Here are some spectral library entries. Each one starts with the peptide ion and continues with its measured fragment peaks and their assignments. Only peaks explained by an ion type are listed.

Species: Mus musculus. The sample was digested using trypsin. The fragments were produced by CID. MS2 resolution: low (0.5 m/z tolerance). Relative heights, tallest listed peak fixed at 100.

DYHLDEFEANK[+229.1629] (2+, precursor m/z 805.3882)
376.29/14 <y1>
398.22/14 <b3-H2O>
416.19/36 <b3>
473.30/5 <y2-NH3>
490.38/24 <y2>
529.25/22 <b4>
561.42/40 <y3>
626.41/3 <b5-H2O>
644.27/26 <b5>
657.53/11 <y9-H2O++>
666.38/82 <y9++>
672.45/4 <y4-H2O>
690.43/43 <y4>
739.16/8 <y10-H2O++>
745.38/4 <a6>
747.92/53 <y10++>
755.39/4 <b6-H2O>
773.44/49 <b6>
774.42/5 <b6 iso1>
796.63/66 <p-H2O++>
820.59/3 <y5-NH3>
837.58/47 <y5>
838.61/3 <y5 iso1>
892.40/7 <a7>
920.43/29 <b7>
948.48/6 <y6-H2O>
966.55/35 <y6>
1049.45/36 <b8>
1050.45/3 <b8 iso1>
1064.50/5 <y7-NH3>
1081.63/100 <y7>
1082.78/3 <y7 iso1>
1102.57/4 <b9-H2O>
1120.52/26 <b9>
1194.73/62 <y8>
1195.80/3 <y8 iso1>
1234.58/13 <b10>
1235.64/4 <b10 iso1>
Chance of being right: 0.99